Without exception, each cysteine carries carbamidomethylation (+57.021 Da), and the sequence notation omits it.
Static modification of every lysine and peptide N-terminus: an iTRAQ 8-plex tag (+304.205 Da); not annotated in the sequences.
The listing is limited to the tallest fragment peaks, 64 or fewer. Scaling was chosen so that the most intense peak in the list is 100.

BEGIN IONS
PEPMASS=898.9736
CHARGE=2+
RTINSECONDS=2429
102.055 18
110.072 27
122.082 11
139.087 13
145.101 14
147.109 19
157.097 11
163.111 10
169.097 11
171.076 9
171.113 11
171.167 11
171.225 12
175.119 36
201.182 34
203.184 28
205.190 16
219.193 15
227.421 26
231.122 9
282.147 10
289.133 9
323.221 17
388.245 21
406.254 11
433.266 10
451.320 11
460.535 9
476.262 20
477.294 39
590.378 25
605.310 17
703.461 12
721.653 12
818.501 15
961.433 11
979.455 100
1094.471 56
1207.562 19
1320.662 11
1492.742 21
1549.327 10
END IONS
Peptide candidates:
1) TALIN[Deamidated]STGEEVAMR 99%
Mods: deamidation on N5
Elemental formula: C68[13C]7H129N20[15N]O27S
Error: +1.9 ppm
Cleavages seen: 8 of 13
Measured neutral mass: 1795.933 Da
Fragment matches: 102.055: E immonium; 171.113: int VA; 175.119: y1; 289.133: y2-17; 406.254: b1; 476.262: y4; 477.294: b2; 590.378: b3; 605.310: y5; 703.461: b4; 818.501: b5; 961.433: y9-18; 979.455: y9; 1094.471: y10; 1207.562: y11; 1320.662: y12

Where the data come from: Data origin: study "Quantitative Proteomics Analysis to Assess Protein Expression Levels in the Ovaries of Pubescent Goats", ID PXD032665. The sample material stems from Capra hircus. Experimental condition: strain: Anhui white goat; material: ovary; itraq mix: prepubertal and pubertal ovaries. The protease used was trypsin. The mass spectrometer was Q Exactive HF.